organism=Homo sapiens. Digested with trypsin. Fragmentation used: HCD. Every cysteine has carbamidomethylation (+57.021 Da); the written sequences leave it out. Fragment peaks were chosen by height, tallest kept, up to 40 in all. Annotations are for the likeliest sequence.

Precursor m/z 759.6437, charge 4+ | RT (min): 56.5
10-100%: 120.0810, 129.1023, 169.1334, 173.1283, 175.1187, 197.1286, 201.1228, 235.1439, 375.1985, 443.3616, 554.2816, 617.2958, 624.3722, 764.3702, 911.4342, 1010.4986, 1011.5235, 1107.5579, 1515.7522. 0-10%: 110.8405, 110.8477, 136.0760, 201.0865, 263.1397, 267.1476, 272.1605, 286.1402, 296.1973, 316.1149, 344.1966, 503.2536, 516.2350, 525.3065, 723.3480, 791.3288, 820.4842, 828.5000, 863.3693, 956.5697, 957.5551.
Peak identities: y1 (175.12) | y3 (375.20) | y4 (503.25) | y5 (617.30) | y6 (764.37) | y7 (911.43) | y8 (1010.50) | y9 (1107.56) | y9++ (554.28) | b2 (201.12) | b3 (272.16) | b5 (516.24) | b8 (863.37) | b14 (1515.75) | a2 (173.13) | internal-VP-CO (169.13) | internal-VP (197.13) | internal-AE (201.09) | internal-DAV (286.14) | internal-VPV (296.20) | internal-AED (316.11) | internal-PVF (344.20) | internal-PIKDAV (624.37) | imm. F (120.08)
Best hit: SLAEDFAEQPIKDAVITVPVFFNQAER at M+1 (fairly confident)
Modified residues: none
Calculated mass: 3033.5448 Da
Bonds covered: 13 of 26
Taxon: Homo sapiens
Neutral mass: 3034.546 Da (M+1 peak)
Residues whose order the peaks leave open: S1-L2, E4-D5, F6-E8, Q9-A14, V15-V18, A25-E26